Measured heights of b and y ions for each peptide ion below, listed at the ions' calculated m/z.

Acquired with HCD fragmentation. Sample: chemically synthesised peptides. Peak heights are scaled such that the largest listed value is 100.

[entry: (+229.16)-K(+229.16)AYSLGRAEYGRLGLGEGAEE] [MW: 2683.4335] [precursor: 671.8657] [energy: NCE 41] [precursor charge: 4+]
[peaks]
148.060,100% y_1
779.774,57% b_18³⁺
760.767,40% b_17³⁺
294.218,27% b_1²⁺
454.784,26% b_4²⁺
411.268,24% b_3²⁺
329.736,21% b_2²⁺
511.326,20% b_5²⁺
412.261,18% b_7³⁺
539.837,18% b_6²⁺
846.467,17% b_20³⁺
478.954,16% b_9³⁺
803.453,15% b_19³⁺
617.887,14% b_7²⁺
277.103,13% y_2
698.746,13% b_15³⁺
1250.601,12% y_12
717.927,11% b_9²⁺
587.428,10% b_1
1049.514,10% y_20²⁺
1087.538,10% y_11
604.349,8% b_12³⁺
799.459,8% b_10²⁺
552.315,7% b_11³⁺
717.753,7% b_16³⁺
991.073,7% b_14²⁺

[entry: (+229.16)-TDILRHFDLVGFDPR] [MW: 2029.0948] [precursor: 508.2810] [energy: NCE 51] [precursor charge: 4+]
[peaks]
272.172,100% y_2
175.119,42% y_1
446.245,17% b_2
614.338,12% b_8²⁺
414.761,11% b_5²⁺
559.329,5% b_3
483.290,4% b_6²⁺
331.218,3% b_1
409.894,2% b_8³⁺
556.824,2% b_7²⁺
672.413,2% b_4
591.289,1% y_5

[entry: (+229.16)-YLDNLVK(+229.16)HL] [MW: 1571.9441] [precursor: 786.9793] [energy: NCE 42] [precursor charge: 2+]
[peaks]
621.345,100% b_3
735.387,85% b_4
848.472,77% b_5
393.234,75% b_1
626.419,61% y_3
947.540,44% b_6
269.161,38% y_2
652.903,34% b_7²⁺
506.318,25% b_2
725.487,22% y_4
952.614,18% y_6
1067.641,9% y_7
721.432,7% b_8²⁺
838.571,6% y_5
1180.725,5% y_8

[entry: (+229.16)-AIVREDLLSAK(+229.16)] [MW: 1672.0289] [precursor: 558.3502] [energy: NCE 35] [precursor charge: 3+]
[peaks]
457.269,100% b_6²⁺
534.345,34% y_3
760.513,25% y_5
447.313,12% y_2
376.276,11% y_1
647.429,11% y_4
513.811,8% b_7²⁺
570.353,7% b_8²⁺
335.234,6% b_4²⁺
414.291,6% b_2
513.360,6% b_3
613.869,4% b_9²⁺
686.922,4% y_10²⁺
301.207,3% b_1
399.755,3% b_5²⁺
630.380,2% y_9²⁺
649.388,2% b_10²⁺
875.540,1% y_6
913.530,1% b_6
1004.583,1% y_7

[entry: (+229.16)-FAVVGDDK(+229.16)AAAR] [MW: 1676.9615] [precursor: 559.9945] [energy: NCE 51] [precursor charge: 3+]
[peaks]
175.119,100% y_1
448.276,91% b_2
377.239,64% b_1
547.344,48% b_3
388.230,16% y_4
373.248,13% y_5²⁺
246.156,10% y_2
317.193,9% y_3
745.488,9% y_5
646.413,8% b_4
430.761,6% y_6²⁺
818.461,5% b_6
933.488,5% b_7
645.877,4% b_8²⁺
860.515,4% y_6
1032.564,3% y_8
1131.632,3% y_9
516.785,2% y_8²⁺
975.542,2% y_7

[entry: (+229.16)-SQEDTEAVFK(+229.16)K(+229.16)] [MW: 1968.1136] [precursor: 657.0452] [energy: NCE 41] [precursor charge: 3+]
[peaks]
689.330,100% b_4
376.276,98% y_1
880.602,47% y_3
919.421,45% b_6
990.458,43% b_7
525.857,37% y_5²⁺
574.303,35% b_3
640.903,35% y_7²⁺
1089.526,33% b_8
317.202,31% b_1
790.378,24% b_5
797.430,18% b_10²⁺
979.670,16% y_4
490.339,14% y_4²⁺
440.805,12% y_3²⁺
1050.708,12% y_5
698.416,11% y_8²⁺

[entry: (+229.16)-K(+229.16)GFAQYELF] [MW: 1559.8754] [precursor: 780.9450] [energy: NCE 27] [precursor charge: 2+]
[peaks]
641.863,100% b_7²⁺
698.405,66% b_8²⁺
577.342,17% b_6²⁺
495.810,15% b_5²⁺
279.170,4% y_2
431.781,3% b_4²⁺
166.086,2% y_1
587.428,2% b_1
990.614,2% b_5
1282.720,2% b_7
791.518,1% b_3
862.555,1% b_4
1153.677,1% b_6

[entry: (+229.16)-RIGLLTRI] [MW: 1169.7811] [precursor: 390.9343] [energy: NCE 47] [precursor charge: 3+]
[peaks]
389.251,100% y_3
502.335,38% y_4
193.639,32% b_1²⁺
278.692,31% b_3²⁺
672.440,28% y_6
335.234,22% b_4²⁺
386.271,11% b_1
556.377,10% b_3
669.461,10% b_4
288.203,8% y_2
391.776,7% b_5²⁺
132.102,5% y_1
785.524,3% y_7
195.129,2% y_3²⁺

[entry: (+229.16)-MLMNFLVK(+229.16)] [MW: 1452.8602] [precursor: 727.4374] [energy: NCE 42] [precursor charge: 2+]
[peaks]
361.211,100% b_1
376.276,75% y_1
474.295,65% b_2
719.378,52% b_4
866.447,43% b_5
475.344,41% y_2
605.335,32% b_3
979.531,25% b_6
588.428,24% y_3
735.497,15% y_4
849.540,13% y_5
980.580,12% y_6
1078.599,8% b_7
1093.664,7% y_7

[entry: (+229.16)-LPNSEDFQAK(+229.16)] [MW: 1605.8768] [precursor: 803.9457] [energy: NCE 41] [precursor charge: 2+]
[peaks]
343.254,100% b_1
447.313,58% y_2
376.276,56% y_1
722.440,39% y_4
575.371,28% y_3
885.452,26% b_6
1264.637,16% y_9
837.467,13% y_5
1053.541,9% y_7
554.350,8% b_3
966.509,6% y_6
641.382,5% b_4
1032.520,5% b_7
1160.578,5% b_8
1167.584,5% y_8
440.307,4% b_2
770.425,4% b_5

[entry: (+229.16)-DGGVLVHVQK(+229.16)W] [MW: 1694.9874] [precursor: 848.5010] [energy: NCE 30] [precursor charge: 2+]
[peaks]
746.456,100% b_10²⁺
770.461,93% b_6
671.393,70% b_5
926.541,70% y_5
690.414,54% y_3
558.308,46% b_4
345.197,44% b_1
907.520,44% b_7
789.482,39% y_4
562.355,32% y_2
1025.609,26% y_6
1006.588,21% b_8
676.406,19% y_10²⁺
1138.693,19% y_7
459.240,14% b_3
1351.805,14% y_10
1134.647,11% b_9
402.219,9% b_2
454.264,7% b_7²⁺
569.850,4% y_7²⁺
463.774,3% y_5²⁺
1237.762,3% y_8
1294.783,3% y_9
513.308,2% y_6²⁺
567.827,2% b_9²⁺
647.895,2% y_9²⁺

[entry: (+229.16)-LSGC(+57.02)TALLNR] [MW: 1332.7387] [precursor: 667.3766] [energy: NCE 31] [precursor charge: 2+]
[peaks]
991.499,100% y_9
819.423,81% b_6
932.507,76% b_7
175.119,53% y_1
343.254,43% b_1
1159.634,39% b_9
1045.591,30% b_8
904.467,29% y_8
748.386,21% b_5
430.286,18% b_2
647.338,12% b_4
687.415,11% y_6
586.367,8% y_5
289.162,7% y_2
487.308,6% b_3
402.246,5% y_3
515.330,5% y_4
847.445,5% y_7

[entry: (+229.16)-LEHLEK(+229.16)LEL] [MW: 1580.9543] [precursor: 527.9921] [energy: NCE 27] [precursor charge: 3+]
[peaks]
609.356,100% b_3
305.182,68% b_3²⁺
426.245,63% b_5²⁺
361.724,53% b_4²⁺
860.529,53% y_5
604.874,42% b_6²⁺
731.486,42% y_4
472.297,26% b_2
487.310,26% y_6²⁺
661.416,21% b_7²⁺
725.937,11% b_8²⁺
973.613,11% y_6
374.229,5% y_3